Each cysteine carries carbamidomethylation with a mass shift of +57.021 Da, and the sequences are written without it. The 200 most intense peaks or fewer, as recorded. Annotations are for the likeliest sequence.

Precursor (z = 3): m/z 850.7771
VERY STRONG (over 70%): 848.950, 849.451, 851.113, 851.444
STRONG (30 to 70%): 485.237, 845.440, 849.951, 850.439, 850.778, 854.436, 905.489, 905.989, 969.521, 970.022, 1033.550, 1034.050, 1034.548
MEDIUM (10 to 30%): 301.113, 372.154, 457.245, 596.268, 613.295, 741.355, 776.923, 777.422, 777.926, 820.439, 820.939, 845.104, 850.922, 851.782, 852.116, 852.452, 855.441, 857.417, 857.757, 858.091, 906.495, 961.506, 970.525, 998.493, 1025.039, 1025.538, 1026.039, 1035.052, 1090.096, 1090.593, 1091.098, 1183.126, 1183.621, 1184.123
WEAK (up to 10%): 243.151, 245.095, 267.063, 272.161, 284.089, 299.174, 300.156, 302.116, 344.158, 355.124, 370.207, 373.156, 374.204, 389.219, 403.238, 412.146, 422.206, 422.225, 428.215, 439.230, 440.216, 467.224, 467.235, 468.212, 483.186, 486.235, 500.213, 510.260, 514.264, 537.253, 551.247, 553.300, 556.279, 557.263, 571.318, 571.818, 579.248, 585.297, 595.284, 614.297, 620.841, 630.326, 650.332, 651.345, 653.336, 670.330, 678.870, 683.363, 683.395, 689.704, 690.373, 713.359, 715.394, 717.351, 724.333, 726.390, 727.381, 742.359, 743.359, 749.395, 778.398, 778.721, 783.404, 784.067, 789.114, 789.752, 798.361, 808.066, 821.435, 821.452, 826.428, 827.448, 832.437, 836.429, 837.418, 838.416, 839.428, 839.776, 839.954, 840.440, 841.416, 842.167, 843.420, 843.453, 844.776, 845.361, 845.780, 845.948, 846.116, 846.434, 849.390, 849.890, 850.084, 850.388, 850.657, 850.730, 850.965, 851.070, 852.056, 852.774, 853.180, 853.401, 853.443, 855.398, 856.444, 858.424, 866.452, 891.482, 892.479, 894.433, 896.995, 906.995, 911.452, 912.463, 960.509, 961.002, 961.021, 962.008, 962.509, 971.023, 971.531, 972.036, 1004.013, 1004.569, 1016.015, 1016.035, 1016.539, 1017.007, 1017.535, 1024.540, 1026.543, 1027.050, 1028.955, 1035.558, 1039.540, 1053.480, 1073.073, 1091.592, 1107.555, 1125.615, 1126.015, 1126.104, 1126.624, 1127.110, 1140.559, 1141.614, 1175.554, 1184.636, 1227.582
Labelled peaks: y4 422.225, y5 +D 537.253, y6 +L 650.332, y7 +Q 778.398, y8 +L 891.482, y9 +L 1004.569, y10 +H 1141.614, y10²⁺ 571.318, y11²⁺ +V 620.841, y14²⁺ +PTN 776.923, y15²⁺ +S 820.439, y16²⁺ +G 848.950, y17²⁺ +L 905.489, y18²⁺ +Q 969.521, y19²⁺ +Q 1033.550, y20²⁺ +I 1090.096, y21²⁺ +A 1125.615, y22²⁺ +D 1183.126, b3 +GQD 301.113, b4 +A 372.154, b5 +I 485.237, b6 +Q 613.295, b7 +Q 741.355, b8 +L 854.436, b9 +G 911.452, b10 +S 998.493, y16-H2O²⁺ 839.954, y16-NH3²⁺ 840.440, y18-H2O²⁺ 960.509, y18-NH3²⁺ 961.002, y19-H2O²⁺ 1024.540, y19-NH3²⁺ 1025.039, b3-NH3 284.089, b4-NH3 355.124, b5-H2O 467.224, b5-NH3 468.212, b6-H2O 595.284, b6-NH3 596.268, b7-NH3 724.333, b8-H2O 836.429, b8-NH3 837.418, b9-NH3 894.433, a4 344.158, a5 457.245, a6 585.297, a7 713.359, p-H2O³⁺ 844.776, p-NH3³⁺ 845.104, p³⁺ 850.778, internal QLG 299.174, internal DAI 300.156, internal IQQ 370.207, internal QDAI 428.215, b3 isotope 302.116, b4 isotope 373.156, y10²⁺ isotope 571.818, b6 isotope 614.297, b7 isotope 742.359, b7 2nd isotope 743.359, y14²⁺ isotope 777.422, y14²⁺ 2nd isotope 777.926, y15²⁺ isotope 820.939, y15²⁺ 2nd isotope 821.435, b8-NH3 isotope 838.416, p-NH3³⁺ isotope 845.440, p-NH3³⁺ 2nd isotope 845.780, p-NH3³⁺ 3rd isotope 846.116, y16²⁺ isotope 849.451, y16²⁺ 2nd isotope 849.951, b8 isotope 855.441, b8 2nd isotope 856.444, y8 isotope 892.479, y17²⁺ isotope 905.989, y17²⁺ 2nd isotope 906.495, y17²⁺ 3rd isotope 906.995, y18-NH3²⁺ isotope 961.506, y18-NH3²⁺ 2nd isotope 962.008, y18-NH3²⁺ 3rd isotope 962.509, y18²⁺ isotope 970.022, y18²⁺ 2nd isotope 970.525, y18²⁺ 3rd isotope 971.023, y19-NH3²⁺ isotope 1025.538, y19-NH3²⁺ 2nd isotope 1026.039, y19-NH3²⁺ 3rd isotope 1026.543, y19²⁺ isotope 1034.050, y19²⁺ 2nd isotope 1034.548, y19²⁺ 3rd isotope 1035.052, y20²⁺ isotope 1090.593, y20²⁺ 2nd isotope 1091.098, y20²⁺ 3rd isotope 1091.592, y22²⁺ isotope 1183.621, y22²⁺ 2nd isotope 1184.123
Leading candidate: GQDAIQQLGSPTNVHLLQLDTSSK - 99%
Mods: none | Elemental formula: C108H180N32O39 | Theoretical neutral mass: 2549.3085 Da | Precursor mass error: +0.4 ppm | Intensity explained: 69% | Neutral mass: 2549.309 Da | Residues the ladder does not order: G1-Q2, P11-N13, T21-K24

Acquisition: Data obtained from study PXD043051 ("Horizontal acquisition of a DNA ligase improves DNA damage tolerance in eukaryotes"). This sample is of Adineta vaga origin. The sample: material: whole animal soluble protein extract. Protease: trypsin. Tandem mass spectra were obtained on timsTOF Pro.